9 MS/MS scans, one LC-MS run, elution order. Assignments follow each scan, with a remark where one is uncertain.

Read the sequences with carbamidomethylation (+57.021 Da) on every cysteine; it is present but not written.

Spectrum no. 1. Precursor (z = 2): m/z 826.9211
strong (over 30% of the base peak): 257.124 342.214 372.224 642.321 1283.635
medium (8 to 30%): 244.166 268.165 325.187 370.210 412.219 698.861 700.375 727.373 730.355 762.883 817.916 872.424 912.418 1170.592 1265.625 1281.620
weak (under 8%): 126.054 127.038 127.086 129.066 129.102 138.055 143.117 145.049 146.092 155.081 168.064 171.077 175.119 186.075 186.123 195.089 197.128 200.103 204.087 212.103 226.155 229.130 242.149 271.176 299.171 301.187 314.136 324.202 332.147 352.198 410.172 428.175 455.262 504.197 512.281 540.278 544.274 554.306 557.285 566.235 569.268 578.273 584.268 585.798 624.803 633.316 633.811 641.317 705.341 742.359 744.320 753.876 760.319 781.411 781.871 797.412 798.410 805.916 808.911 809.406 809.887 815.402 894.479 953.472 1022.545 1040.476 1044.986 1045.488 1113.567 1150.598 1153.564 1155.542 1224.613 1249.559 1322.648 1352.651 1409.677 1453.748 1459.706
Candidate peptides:
1. QQLQMEVKM[+15.9949]LSSSK (prob. 0.25)
2. QQLQM[+15.9949]EVKMLSSSK (prob. 0.20)
Ions assigned (best match): y1-H2O 129.10; a2 229.13; internal-QL 242.15; b2 257.12; a3 342.21; b3-H2O 352.20; b3 370.21; y11-H2O²⁺ 633.32; y11-NH3²⁺ 633.81; y11²⁺ 642.32; y12²⁺ 698.86; b13²⁺ 753.88; y13²⁺ 762.88; p-H2O²⁺ 817.92; y11-H2O 1265.63; y11 1283.64

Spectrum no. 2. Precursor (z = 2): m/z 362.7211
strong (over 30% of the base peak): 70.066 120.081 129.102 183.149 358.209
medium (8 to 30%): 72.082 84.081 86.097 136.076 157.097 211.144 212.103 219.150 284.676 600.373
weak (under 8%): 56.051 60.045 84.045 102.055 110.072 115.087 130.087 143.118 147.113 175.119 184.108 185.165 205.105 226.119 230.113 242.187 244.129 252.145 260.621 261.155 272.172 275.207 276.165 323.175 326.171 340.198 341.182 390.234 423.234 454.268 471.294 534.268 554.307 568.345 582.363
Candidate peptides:
1. GVPIPNK (prob. 0.99)
Mods: none
Calculated mass: 723.4279 Da
Intensity explained: 73%
Cleavages seen: 5 of 6
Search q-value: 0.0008
Residues whose order the peaks leave open: G1-V2
Ions assigned: immonium P 70.07; immonium V 72.08; immonium K-NH3 84.08; immonium L/I 86.10; a2 129.10; y1-NH3 130.09; y1 147.11; b2 157.10; internal-PI-CO 183.15; internal-PN-CO 184.11; internal-PI 211.14; internal-PN 212.10; y2-NH3 244.13; y2 261.16; y5-NH3²⁺ 276.17; y5²⁺ 284.68; y3-H2O 340.20; y3-NH3 341.18; y3 358.21; y4-NH3 454.27; y4 471.29; y5 568.35

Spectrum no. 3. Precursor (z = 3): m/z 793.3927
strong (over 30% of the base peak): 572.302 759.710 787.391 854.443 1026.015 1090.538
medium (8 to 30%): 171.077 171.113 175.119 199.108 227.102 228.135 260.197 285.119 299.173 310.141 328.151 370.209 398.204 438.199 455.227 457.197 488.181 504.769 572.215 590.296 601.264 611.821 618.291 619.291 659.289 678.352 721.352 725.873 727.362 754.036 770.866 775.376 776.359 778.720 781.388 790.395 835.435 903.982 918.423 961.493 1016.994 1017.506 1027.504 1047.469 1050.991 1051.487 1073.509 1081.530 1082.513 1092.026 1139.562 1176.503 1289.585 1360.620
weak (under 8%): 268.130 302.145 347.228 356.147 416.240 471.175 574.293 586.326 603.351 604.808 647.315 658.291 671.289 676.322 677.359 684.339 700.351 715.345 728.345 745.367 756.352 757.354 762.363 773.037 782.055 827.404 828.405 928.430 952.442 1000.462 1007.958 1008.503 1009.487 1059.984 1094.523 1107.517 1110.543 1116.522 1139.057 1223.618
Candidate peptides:
1. TPEEDVKEVEVDRSETSTSLK (prob. 0.99)
Mods: none
Calculated mass: 2377.1496 Da
Intensity explained: 54%
Cleavages seen: 14 of 20
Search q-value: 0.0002
Species: Homo sapiens
Residues whose order the peaks leave open: V11-D12, R13-T18
Ions assigned: a2 171.11; b2 199.11; internal-PE 227.10; y2 260.20; b3-H2O 310.14; b3 328.15; y3 347.23; internal-PEE 356.15; b4 457.20; internal-PEED 471.18; y9²⁺ 504.77; b5 572.22; y11²⁺ 611.82; b11-H2O²⁺ 619.29; b6 671.29; y18³⁺ 684.34; y13²⁺ 725.87; y19³⁺ 727.36; y20³⁺ 759.71; p-H2O³⁺ 787.39; y14²⁺ 790.40; y15²⁺ 854.44; y16²⁺ 903.98; b8 928.43; y17²⁺ 961.49; b18-NH3²⁺ 1007.96; b9-H2O 1009.49; y18-H2O²⁺ 1016.99; y18-NH3²⁺ 1017.51; y18²⁺ 1026.02; b9 1027.50; b19-H2O²⁺ 1050.99; b19-NH3²⁺ 1051.49; b19²⁺ 1059.98; y19-H2O²⁺ 1081.53; y19²⁺ 1090.54; b20-H2O²⁺ 1107.52; b20²⁺ 1116.52; y20²⁺ 1139.06; y20²⁺ 13C 1139.56

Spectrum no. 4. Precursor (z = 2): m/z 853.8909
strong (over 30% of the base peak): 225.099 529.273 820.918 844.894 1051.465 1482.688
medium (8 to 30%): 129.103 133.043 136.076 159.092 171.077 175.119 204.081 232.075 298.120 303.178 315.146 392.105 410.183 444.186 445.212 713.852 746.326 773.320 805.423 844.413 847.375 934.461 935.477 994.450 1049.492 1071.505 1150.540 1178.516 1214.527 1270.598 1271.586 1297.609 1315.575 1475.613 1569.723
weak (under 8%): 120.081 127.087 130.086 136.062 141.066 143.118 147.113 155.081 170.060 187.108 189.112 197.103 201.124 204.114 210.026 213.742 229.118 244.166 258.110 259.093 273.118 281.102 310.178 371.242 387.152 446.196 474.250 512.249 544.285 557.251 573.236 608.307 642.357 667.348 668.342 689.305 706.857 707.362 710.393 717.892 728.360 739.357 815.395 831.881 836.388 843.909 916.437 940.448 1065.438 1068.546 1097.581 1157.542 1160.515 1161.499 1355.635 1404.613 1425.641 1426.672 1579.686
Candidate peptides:
1. HSGQFTDEYLPEQR (prob. 0.99)
Mods: none
Calculated mass: 1705.7696 Da
Intensity explained: 37%
Cleavages seen: 11 of 13
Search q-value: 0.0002
Species: Homo sapiens
Residues whose order the peaks leave open: G3-Q4, P11-E12
Ions assigned: immonium F 120.08; immonium Y 136.08; y1 175.12; a2 197.10; b2 225.10; internal-SGQ 273.12; y2 303.18; b4 410.18; y4-NH3 512.25; y4 529.27; b5 557.25; y5 642.36; b7 773.32; y6 805.42; p-H2O²⁺ 844.89; y7 934.46; y8 1049.49; b9 1065.44; y9 1150.54; b10-H2O 1160.52; b10-NH3 1161.50; b10 1178.52; y10 1297.61; b12 1404.61; y12 1482.69; y13 1569.72

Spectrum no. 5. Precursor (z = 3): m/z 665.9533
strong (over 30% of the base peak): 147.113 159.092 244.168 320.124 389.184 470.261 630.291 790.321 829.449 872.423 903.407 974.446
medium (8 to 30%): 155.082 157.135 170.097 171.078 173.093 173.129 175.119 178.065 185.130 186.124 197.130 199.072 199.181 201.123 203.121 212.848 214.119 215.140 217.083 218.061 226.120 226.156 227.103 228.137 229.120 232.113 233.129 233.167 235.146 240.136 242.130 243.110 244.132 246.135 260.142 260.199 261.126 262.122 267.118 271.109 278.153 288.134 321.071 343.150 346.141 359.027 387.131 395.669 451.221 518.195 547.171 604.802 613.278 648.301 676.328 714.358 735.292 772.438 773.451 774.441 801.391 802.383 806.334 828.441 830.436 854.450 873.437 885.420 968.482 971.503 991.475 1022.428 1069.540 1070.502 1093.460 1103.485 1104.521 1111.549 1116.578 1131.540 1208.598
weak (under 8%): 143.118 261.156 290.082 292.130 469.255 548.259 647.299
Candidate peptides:
1. WTPYQGCEALCCPEPK (prob. 0.99)
Mods: only the fixed ones
Calculated mass: 1994.8325 Da
Intensity explained: 33%
Cleavages seen: 10 of 15
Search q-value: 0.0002
Species: Homo sapiens
Residues whose order the peaks leave open: W1-T2, Y4-C7, P13-E14
Ions assigned: y1 147.11; immonium W 159.09; y2-H2O 226.16; y2 244.17; a2 260.14; b2 288.13; internal-CPE 387.13; internal-PYQ 389.18; y6²⁺ 395.67; y4 470.26; y5 630.29; y6 790.32; y13²⁺ 806.33; y7 903.41; y8 974.45; y9 1103.49

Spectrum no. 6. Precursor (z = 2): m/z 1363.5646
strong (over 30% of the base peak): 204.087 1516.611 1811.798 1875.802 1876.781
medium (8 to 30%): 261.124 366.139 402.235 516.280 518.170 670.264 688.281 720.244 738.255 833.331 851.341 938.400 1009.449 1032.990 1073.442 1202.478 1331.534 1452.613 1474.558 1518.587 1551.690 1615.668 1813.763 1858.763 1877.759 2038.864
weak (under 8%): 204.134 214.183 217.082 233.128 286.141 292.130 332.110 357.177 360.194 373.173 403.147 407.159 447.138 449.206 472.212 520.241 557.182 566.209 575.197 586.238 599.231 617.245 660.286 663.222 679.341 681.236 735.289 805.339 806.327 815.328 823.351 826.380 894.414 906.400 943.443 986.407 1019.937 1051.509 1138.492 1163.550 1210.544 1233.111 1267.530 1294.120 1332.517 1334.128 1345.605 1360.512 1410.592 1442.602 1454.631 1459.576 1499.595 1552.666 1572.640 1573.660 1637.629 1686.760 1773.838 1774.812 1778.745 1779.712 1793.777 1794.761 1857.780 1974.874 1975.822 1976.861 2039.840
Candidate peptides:
1. GIDSEDAYPYVGQEESCM[+15.9949]YNPTGK (prob. 0.99)
Mods: oxidation on M18
Calculated mass: 2725.1160 Da
Intensity explained: 54%
Cleavages seen: 18 of 23
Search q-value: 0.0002
Species: Homo sapiens
Residues whose order the peaks leave open: G1-D3, E5-D6, P21-T22, G23-K24
Ions assigned: y2 204.13; b3 286.14; internal-DSE 332.11; internal-PYV 360.19; b4 373.17; y4 402.24; internal-SEDA 403.15; internal-DSED 447.14; y5 516.28; b6-H2O 599.23; b6 617.25; a7 660.29; b7-H2O 670.26; y6 679.34; b7 688.28; a8 823.35; y7 826.38; b8-H2O 833.33; b8 851.34; y16-CH4SO²⁺ 906.40; y16²⁺ 938.40; y8 986.41; y9-CH4SO 1009.45; y17²⁺ 1019.94; y9 1073.44; y10-CH4SO 1138.49; y10 1202.48; b11 1210.54; y11-CH4SO 1267.53; y11 1331.53; y13-CH4SO 1452.61; y12 1459.58; y13-NH3 1499.60; y13 1516.61; y14-CH4SO 1551.69; y14 1615.67; y15 1778.75; y16-CH4SO 1811.80; y16-H2O 1857.78; y16-NH3 1858.76; y16 1875.80; y17 2038.86

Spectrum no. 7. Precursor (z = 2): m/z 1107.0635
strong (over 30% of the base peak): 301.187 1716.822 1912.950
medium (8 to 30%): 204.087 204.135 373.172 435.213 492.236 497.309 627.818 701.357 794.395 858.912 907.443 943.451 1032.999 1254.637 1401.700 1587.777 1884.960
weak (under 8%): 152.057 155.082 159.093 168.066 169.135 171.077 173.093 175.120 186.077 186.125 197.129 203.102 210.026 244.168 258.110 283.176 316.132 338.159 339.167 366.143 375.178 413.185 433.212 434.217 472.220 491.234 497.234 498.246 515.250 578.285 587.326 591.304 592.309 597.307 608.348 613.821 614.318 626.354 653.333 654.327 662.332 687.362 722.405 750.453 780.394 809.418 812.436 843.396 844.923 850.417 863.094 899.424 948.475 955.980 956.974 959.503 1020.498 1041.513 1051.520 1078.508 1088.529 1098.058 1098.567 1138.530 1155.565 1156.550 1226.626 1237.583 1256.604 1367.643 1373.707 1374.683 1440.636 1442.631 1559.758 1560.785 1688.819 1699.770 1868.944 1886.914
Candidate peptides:
1. LRDVTHSTMNVFWEPVPGK (prob. 0.99)
Mods: none
Calculated mass: 2212.1099 Da
Intensity explained: 62%
Cleavages seen: 11 of 18
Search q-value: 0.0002
Species: Homo sapiens
Residues whose order the peaks leave open: L1-H6, T8-M9, G18-K19
Ions assigned: internal-PG 155.08; immonium W 159.09; internal-PV-CO 169.14; y2-H2O 186.13; internal-PV 197.13; y2 204.14; y3-H2O 283.18; y3 301.19; internal-WE 316.13; internal-WEP 413.19; y5 497.31; b10²⁺ 578.29; y6-H2O 608.35; y6 626.35; b11²⁺ 627.82; b12²⁺ 701.36; b6 722.41; b13²⁺ 794.40; b7 809.42; y7 812.44; b14²⁺ 858.91; b15²⁺ 907.44; b16-NH3²⁺ 948.48; b16²⁺ 956.97; y8 959.50; b9 1041.51; p-H2O²⁺ 1098.06; p-NH3²⁺ 1098.57; b10-NH3 1138.53; b10 1155.57; b11 1254.64; a12 1373.71; b12 1401.70; b13 1587.78; a14 1688.82; b14-NH3 1699.77; b14 1716.82; a16 1884.96; b16 1912.95

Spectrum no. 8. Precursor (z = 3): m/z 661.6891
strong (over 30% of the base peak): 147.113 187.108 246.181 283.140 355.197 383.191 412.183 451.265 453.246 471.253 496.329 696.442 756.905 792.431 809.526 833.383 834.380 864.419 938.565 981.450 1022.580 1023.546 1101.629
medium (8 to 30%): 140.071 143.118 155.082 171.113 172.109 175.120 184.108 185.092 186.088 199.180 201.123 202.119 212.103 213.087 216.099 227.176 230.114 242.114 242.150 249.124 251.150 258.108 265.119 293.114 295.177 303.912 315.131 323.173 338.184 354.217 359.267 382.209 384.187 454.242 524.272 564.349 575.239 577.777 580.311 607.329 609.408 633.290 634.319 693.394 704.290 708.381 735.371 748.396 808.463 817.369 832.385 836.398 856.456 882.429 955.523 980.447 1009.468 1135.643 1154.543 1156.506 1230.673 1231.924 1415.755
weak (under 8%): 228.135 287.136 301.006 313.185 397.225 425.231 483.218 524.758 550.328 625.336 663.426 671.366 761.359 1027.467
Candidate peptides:
1. QTGLAPGQEYEISLHIVK (prob. 0.99)
Mods: none
Calculated mass: 1982.0473 Da
Intensity explained: 55%
Cleavages seen: 16 of 17
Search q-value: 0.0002
Species: Homo sapiens
Residues whose order the peaks leave open: Q1-T2
Ions assigned: internal-GL-CO 143.12; y1 147.11; internal-PG 155.08; internal-GL 171.11; internal-GQ 186.09; internal-IS 201.12; a2 202.12; b2-H2O 212.10; b2-NH3 213.09; b2 230.11; internal-GLA 242.15; y2 246.18; internal-LH 251.15; internal-QE 258.11; internal-EY-CO 265.12; internal-PGQ 283.14; b3 287.14; internal-EY 293.11; internal-GQE 315.13; internal-SLH 338.18; y3 359.27; b4-H2O 382.21; b4-NH3 383.19; internal-PGQE 412.18; internal-ISLH 451.27; b5-H2O 453.25; b5 471.25; y4 496.33; b7-H2O 607.33; y5 609.41; b7 625.34; y11-NH3²⁺ 671.37; y6 696.44; internal-PGQEYE 704.29; y12²⁺ 708.38; b8-H2O 735.37; y13-NH3²⁺ 748.40; y13²⁺ 756.91; y14²⁺ 792.43; y7 809.53; b9-H2O 864.42; b9 882.43; y8 938.57; y9 1101.63; y10 1230.67; y12 1415.76

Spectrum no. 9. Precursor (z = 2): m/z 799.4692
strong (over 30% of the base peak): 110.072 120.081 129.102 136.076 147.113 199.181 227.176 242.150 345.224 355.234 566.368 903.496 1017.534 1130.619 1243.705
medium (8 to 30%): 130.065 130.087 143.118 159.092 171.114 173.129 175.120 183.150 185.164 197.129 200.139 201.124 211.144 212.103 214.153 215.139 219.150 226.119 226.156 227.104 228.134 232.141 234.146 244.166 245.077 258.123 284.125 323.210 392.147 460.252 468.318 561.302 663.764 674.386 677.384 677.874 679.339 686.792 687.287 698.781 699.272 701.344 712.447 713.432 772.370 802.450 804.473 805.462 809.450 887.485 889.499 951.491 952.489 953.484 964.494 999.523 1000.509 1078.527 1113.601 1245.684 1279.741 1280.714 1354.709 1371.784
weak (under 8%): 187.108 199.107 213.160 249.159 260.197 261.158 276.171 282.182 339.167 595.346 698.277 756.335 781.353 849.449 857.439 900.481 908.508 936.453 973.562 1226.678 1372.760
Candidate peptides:
1. ILQILNTQITDIGR (prob. 0.99)
Mods: none
Calculated mass: 1596.9199 Da
Intensity explained: 38%
Cleavages seen: 12 of 13
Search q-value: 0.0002
Species: Homo sapiens
Residues whose order the peaks leave open: none
Ions assigned: y1 175.12; a2 199.18; b2 227.18; y2 232.14; y3 345.22; b3 355.23; y4 460.25; b4 468.32; y5 561.30; y6 674.39; y12-H2O²⁺ 677.38; y12-NH3²⁺ 677.87; y7 802.45; y8 903.50; y9-H2O 999.52; y9-NH3 1000.51; y9 1017.53; y10-NH3 1113.60; y10 1130.62; y11-NH3 1226.68; y11 1243.71

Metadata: The sample under study is from Homo sapiens. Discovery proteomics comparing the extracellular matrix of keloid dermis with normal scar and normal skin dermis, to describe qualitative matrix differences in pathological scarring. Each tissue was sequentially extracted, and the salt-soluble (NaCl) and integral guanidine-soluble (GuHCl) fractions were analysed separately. Conditions of this sample: material: dermis (de-epithelialized skin); extract: 0.5 M sodium chloride (loosely bound ECM fraction). Proteins were cut into peptides with trypsin. Instrument: Q Exactive.